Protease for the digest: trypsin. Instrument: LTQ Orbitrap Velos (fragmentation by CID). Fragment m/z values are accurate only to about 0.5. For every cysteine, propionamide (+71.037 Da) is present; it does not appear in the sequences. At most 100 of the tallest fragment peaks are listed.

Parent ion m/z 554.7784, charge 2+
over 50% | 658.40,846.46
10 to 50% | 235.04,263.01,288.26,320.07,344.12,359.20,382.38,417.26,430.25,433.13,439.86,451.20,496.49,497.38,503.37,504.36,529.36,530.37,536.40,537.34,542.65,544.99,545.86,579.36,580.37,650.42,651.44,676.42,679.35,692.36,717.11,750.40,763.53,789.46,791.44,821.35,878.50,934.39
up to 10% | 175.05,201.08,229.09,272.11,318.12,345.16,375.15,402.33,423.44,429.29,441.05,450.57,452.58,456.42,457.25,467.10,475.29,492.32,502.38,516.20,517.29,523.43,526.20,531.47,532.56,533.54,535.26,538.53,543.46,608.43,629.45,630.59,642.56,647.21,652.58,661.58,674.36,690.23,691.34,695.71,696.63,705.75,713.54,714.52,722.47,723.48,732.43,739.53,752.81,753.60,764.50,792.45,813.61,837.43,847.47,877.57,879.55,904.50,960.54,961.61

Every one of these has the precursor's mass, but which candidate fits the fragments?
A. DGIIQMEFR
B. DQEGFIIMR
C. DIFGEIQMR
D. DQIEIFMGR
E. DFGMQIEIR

E; DFGMQIEIR. b and y ions with a match: 5 for A, 8 for B, 7 for C, 6 for D and 16 for E.

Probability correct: 99%
Annotated peaks: 175.05 (y_1) | 288.26 (y_2) | 417.26 (y_3) | 530.37 (y_4) | 658.40 (y_5) | 789.46 (y_6) | 846.46 (y_7) | 263.01 (b_2) | 320.07 (b_3) | 451.20 (b_4) | 579.36 (b_5) | 692.36 (b_6) | 821.35 (b_7) | 934.39 (b_8) | 433.13 (b_4-18) | 674.36 (b_6-18) | 235.04 (a_2) | 545.86 (precursor-18^2+) | 531.47 (y_4 13C) | 847.47 (y_7 13C)